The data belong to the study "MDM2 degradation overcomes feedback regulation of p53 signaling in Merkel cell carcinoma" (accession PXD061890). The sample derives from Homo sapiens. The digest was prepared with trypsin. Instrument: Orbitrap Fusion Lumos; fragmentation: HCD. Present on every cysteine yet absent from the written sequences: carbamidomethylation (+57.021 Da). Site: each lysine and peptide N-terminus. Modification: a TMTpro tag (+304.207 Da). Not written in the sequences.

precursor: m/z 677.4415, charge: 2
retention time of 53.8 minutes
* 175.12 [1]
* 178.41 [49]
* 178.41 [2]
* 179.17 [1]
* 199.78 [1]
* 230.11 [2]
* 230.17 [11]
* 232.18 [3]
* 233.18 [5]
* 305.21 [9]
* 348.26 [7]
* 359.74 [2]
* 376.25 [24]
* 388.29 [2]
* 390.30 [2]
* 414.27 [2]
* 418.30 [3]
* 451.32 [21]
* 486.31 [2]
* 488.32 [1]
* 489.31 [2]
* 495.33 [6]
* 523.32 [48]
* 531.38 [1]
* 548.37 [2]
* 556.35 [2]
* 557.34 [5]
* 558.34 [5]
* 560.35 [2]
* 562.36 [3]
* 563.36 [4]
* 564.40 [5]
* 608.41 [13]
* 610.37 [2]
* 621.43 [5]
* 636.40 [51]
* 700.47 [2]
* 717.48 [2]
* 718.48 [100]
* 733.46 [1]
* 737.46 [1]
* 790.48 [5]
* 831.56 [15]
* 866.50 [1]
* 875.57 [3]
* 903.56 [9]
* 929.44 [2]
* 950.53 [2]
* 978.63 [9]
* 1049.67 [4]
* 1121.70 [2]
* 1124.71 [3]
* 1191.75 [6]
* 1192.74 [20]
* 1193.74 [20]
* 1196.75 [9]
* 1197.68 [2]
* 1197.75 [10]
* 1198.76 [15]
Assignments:
y1 +K: 451.32
y2 +L: 564.40
y3 +G: 621.43
y4 +P: 718.48
y4++: 359.74
y5 +L: 831.56
y6 +F: 978.63
b1 +A: 376.25
b2 +F: 523.32
b3 +L: 636.40
b4 +P: 733.46
b5 +G: 790.48
b6 +L: 903.56
y4-H2O: 700.47
a1: 348.26
a2: 495.33
a3: 608.41
a6: 875.57
cleaved tag: 305.21
Candidates:
#1 AFLPGLK [99%]
Mods: only the fixed ones; Precursor error: +0.5 ppm; Matched intensity: 61%; Bonds covered: 6 of 6; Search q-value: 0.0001; Observed mass: 1352.868 Da; Order not shown by the fragments: none